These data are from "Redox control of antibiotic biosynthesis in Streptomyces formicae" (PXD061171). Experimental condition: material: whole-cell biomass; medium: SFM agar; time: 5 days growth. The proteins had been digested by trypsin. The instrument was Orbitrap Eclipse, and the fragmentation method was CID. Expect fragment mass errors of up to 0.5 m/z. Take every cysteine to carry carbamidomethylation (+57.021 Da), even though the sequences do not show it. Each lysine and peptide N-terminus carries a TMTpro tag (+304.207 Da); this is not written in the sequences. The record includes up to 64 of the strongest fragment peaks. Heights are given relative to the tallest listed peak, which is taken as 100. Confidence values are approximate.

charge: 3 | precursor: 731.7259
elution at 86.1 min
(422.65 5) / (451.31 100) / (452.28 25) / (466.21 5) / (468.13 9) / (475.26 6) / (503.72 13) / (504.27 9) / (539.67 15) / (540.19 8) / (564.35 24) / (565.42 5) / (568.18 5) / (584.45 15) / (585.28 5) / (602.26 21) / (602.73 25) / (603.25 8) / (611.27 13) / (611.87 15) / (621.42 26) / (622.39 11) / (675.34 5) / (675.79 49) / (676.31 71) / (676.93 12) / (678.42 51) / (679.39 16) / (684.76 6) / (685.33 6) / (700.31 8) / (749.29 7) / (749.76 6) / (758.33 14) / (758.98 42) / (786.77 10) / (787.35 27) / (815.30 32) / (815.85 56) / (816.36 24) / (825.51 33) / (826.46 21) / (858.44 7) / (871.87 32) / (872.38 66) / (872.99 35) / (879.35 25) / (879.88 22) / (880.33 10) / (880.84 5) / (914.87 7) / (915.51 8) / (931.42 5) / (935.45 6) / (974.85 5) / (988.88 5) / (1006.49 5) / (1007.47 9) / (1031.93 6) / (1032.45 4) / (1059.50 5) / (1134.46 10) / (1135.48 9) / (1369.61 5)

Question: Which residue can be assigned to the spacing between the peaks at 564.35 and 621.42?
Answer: It works out to 57.07, which fits glycine (G) (residue mass 57.02).

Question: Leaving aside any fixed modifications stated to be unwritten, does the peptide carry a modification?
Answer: No, there is none to report.

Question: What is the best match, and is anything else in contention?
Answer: EGVNCAAQSFFGGLK - 0.99

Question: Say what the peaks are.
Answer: 451.31 -> y1 | 452.28 -> y1 iso1 | 503.72 -> b7^2+ | 564.35 -> y2 | 565.42 -> y2 iso1 | 602.26 -> b9-H2O^2+ | 611.27 -> b9^2+ | 621.42 -> y3 | 622.39 -> y3 iso1 | 675.79 -> b10-H2O^2+ | 678.42 -> y4 | 679.39 -> y4 iso1 | 684.76 -> b10^2+ | 758.33 -> b11^2+ | 787.35 -> b12^2+ | 815.85 -> b13^2+ | 825.51 -> y5 | 826.46 -> y5 iso1 | 872.38 -> b14^2+ | 935.45 -> b6 | 1006.49 -> b7 | 1059.50 -> y7 | 1134.46 -> b8